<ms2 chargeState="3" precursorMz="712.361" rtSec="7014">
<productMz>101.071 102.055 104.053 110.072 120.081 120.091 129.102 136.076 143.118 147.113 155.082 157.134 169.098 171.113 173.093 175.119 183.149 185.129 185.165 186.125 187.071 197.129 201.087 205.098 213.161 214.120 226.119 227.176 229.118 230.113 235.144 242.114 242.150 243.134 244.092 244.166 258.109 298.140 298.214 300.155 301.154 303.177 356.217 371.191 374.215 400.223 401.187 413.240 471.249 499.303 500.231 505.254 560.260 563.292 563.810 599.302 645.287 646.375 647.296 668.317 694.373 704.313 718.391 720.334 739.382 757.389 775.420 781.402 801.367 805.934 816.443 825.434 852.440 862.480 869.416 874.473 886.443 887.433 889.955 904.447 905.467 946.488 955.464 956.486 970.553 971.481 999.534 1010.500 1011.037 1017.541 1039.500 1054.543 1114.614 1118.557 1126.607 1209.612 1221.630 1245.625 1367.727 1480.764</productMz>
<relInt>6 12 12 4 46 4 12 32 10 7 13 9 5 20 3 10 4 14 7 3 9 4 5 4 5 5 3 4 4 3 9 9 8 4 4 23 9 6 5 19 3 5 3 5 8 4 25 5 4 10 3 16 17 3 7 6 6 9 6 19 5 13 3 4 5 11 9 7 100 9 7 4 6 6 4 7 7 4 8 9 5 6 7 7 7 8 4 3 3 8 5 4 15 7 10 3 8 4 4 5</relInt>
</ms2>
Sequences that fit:
#1 ATAGVANATFIFGLPGSPGAC(+57.02)R, 99%
Modifications: carbamidomethylation on C21
Formula: C94H147N27O28S
Calculated mass: 2134.0630 Da
Bonds covered: 15 of 21
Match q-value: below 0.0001
From protein: Molybdenum cofactor biosynthesis protein B (moaB, Q1MKS3)
Taxon: Rhizobium johnstonii
Labelled peaks:
* 175.119 = y1 +R
* 560.260 = y5
* 647.296 = y6 +S
* 704.313 = y7 +G
* 801.367 = y8 +P
* 401.187 = y8 2+
* 971.481 = y10 +GL
* 1118.557 = y11 +F
* 946.488 = y19 2+
* 173.093 = b2 +AT
* 301.154 = b4 +AG
* 400.223 = b5 +V
* 471.249 = b6 +A
* 757.389 = b9 +NAT
* 904.447 = b10 +F
* 1017.541 = b11 +I
* 1221.630 = b13 +FG
* 155.082 = b2-H2O
* 226.119 = b3-H2O
* 739.382 = b9-H2O
* 886.443 = b10-H2O
* 887.433 = b10-NH3
* 999.534 = b11-H2O
* 230.113 = int. TAG
* 242.114 = int. PGS
* 120.081 = immonium F

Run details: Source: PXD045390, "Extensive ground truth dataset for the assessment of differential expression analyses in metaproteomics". Digestion of the proteins employed trypsin. Fragmentation by HCD; spectra measured on Orbitrap Exploris 480.